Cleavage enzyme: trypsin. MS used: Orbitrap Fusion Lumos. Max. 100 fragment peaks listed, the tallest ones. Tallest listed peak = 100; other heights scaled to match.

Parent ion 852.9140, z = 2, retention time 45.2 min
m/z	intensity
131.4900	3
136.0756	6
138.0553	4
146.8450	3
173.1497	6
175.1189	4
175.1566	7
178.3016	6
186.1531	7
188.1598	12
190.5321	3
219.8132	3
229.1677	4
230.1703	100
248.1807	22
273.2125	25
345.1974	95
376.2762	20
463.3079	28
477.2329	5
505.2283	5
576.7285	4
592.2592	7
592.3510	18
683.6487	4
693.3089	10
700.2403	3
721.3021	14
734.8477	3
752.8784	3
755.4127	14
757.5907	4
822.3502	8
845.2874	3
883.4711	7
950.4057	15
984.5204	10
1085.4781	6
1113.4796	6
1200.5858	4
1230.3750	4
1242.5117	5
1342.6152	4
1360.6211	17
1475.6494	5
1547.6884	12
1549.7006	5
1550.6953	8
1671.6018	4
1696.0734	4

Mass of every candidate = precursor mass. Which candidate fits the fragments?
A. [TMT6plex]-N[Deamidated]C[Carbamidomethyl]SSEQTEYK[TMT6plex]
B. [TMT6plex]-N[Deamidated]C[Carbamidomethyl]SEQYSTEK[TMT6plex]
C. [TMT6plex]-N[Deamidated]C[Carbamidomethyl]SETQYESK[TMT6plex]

C. Matched b and y ions by option: 6 for A, 8 for B and 16 for C.

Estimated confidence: high
Peak annotations:
y1: 376.2762
y2: 463.3079
y3: 592.3510
y4: 755.4127
y5: 883.4711
y6: 984.5204
y8: 1200.5858
y9: 1360.6211
b1: 345.1974
b2: 505.2283
b3: 592.2592
b4: 721.3021
b5: 822.3502
b6: 950.4057
b7: 1113.4796
b8: 1242.5117
y9-18: 1342.6152
a2: 477.2329
a4: 693.3089
a7: 1085.4781
imm(Y): 136.0756
intact tag: 230.1703